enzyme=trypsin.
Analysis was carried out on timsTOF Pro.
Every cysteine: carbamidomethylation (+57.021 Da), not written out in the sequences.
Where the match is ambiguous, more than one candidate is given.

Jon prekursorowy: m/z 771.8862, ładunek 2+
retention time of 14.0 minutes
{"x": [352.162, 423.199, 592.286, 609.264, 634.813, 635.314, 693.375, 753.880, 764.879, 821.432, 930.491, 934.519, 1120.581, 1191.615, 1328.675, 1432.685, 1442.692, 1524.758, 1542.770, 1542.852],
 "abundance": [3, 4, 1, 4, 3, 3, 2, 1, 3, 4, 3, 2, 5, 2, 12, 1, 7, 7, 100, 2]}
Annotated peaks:
693.375 → y5+
821.432 → y7+
934.519 → y8+
1120.581 → y10+
1191.615 → y11+
1328.675 → y12+
352.162 → b3+
423.199 → b4+
609.264 → b6+
1542.770 → prec+
Candidate sequences:
1) VDHAGELGANQIYR: fairly confident, 90%
Monoisotopic mass: 1541.7587 Da; Precursor error: -0.5 ppm; Cleavages seen: 6 of 13; Order taken from the database: V1-D2, G5-E6, G8-A9, N10-R14